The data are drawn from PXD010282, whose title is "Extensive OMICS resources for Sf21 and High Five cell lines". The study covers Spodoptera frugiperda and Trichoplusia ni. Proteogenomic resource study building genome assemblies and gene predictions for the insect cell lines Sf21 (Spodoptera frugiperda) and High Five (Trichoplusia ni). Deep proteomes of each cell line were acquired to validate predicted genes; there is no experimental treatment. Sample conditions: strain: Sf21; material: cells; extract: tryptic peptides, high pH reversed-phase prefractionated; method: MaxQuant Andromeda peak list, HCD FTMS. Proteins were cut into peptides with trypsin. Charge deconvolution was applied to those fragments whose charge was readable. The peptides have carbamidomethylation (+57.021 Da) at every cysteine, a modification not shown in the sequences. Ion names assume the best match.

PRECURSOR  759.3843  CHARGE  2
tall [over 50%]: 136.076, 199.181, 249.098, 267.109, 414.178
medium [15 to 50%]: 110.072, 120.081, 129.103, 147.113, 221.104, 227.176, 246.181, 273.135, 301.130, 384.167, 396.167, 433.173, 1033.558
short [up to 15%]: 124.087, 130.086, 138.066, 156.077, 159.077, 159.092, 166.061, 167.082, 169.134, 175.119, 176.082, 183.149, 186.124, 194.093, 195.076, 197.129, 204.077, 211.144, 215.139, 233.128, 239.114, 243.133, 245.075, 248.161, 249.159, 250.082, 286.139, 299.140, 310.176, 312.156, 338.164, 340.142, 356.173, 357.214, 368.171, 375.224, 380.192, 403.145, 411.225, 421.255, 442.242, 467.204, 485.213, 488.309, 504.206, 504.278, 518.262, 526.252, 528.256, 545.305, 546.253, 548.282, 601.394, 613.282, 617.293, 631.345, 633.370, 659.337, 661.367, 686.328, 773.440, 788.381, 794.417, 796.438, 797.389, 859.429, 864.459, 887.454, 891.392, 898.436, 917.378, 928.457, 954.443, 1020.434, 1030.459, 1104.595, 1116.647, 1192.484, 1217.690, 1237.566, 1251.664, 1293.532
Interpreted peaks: 147.113 (y1) | 246.181 (y2) | 375.224 (y3) | 488.309 (y4) | 601.394 (y5) | 773.440 (y7) | 1033.558 (y9) | 1104.595 (y10) | 1251.664 (y11) | 267.109 (b2) | 414.178 (b3) | 485.213 (b4) | 917.378 (b8) | 1030.459 (b9) | 686.328 (b12^2) | 129.103 (y1-18) | 130.086 (y1-17) | 357.214 (y3-18) | 249.098 (b2-18) | 396.167 (b3-18) | 467.204 (b4-18) | 239.114 (a2) | 199.181 (int IL-28) | 215.139 (int LE-28) | 227.176 (int IL) | 243.133 (int LE) | 286.139 (int GDI) | 356.173 (int HFA) | 433.173 (int PYGD) | 546.253 (int PYGDI) | 659.337 (int PYGDIL) | 110.072 (H immonium) | 120.081 (F immonium) | 136.076 (Y immonium)
Sequences that fit:
#1 EHFAPYGDILEVK (confidence 99%)
Modified residues: none; Molecular formula: C71H104N16O21; Calculated mass: 1516.7562 Da; Precursor mass error: -1.4 ppm; Backbone bonds with an ion: 9 of 12; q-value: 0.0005; Observed mass: 1516.754 Da; Residues the ladder does not order: E1-H2, P5-Y6, G7-D8